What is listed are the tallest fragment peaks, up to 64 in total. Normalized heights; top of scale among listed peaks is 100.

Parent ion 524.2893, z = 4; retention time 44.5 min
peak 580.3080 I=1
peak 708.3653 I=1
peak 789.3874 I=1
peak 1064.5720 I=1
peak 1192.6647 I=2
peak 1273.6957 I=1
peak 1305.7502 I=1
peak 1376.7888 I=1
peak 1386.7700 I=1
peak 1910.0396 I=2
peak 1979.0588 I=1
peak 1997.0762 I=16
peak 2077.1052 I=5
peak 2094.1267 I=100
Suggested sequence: PSDRVYALKDKLQYELR (confidence 0.99)
Chemical formula: C94H152N26O28
Mass error: +0.6 ppm
Cleavages seen: 9 of 16
Protein match: Interleukin 21 receptor (IL21R, E1BBE5)
Protein positions: 146-162
Protein's organism: Bos taurus
Order not fixed by the main ion series: D3-Y6, D10-K11, Y14-R17
Labelled peaks: 2094.1267: p, 1997.0762: y16, 1192.6647: y9, 1910.0396: y15, 1305.7502: y10, 1979.0588: y16-H2O, 580.3080: y4, 789.3874: b7, 1376.7888: y11, 1386.7700: b12, 708.3653: y5, 1064.5720: y8, 1273.6957: b11

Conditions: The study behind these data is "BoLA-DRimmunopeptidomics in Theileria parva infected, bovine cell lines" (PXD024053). In terms of species, the sample is from Bos taurus. Peptides analyzed as is, no protease digest.